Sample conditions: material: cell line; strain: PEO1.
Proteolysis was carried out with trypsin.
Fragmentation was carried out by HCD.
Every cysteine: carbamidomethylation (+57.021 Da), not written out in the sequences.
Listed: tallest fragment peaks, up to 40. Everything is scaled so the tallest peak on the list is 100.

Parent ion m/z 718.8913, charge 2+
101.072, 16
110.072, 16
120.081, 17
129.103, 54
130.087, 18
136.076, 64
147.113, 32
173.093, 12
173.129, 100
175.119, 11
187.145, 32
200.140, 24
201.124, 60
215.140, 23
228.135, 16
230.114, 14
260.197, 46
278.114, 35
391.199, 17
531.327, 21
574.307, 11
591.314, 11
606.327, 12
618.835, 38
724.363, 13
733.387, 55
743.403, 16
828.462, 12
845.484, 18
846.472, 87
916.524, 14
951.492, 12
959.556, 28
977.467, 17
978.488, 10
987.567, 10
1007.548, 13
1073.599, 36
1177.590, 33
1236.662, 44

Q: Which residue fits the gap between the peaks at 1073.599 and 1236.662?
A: A residue mass of 163.063, that of tyrosine (Y), matches the observed gap of 163.063.

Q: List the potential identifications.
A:
1. TVYNLLSDRDLK [secure]

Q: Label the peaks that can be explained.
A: {"147.113": "y_1+", "260.197": "y_2+", "531.327": "y_4+", "733.387": "y_6+", "846.472": "y_7+", "959.556": "y_8+", "1073.599": "y_9+", "1236.662": "y_10+", "618.835": "y_10++", "201.124": "b_2+", "591.314": "b_5+", "1177.590": "b_10+", "129.103": "y_1-H2O+", "130.087": "y_1-NH3+", "828.462": "y_7-H2O+", "173.129": "a_2+", "200.140": "int(NL-CO)", "228.135": "int(NL)", "278.114": "int(YN)", "391.199": "int(YNL)", "136.076": "imm(Y)"}

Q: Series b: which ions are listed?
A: b2, b5 and b10.

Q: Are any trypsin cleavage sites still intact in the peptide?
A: Yes, 1; the enzyme did not cut after R9.

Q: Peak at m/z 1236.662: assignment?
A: The ion y_10+ accounts for m/z 1236.662: the last 10 residues (YNLLSDRDLK), charge 1+.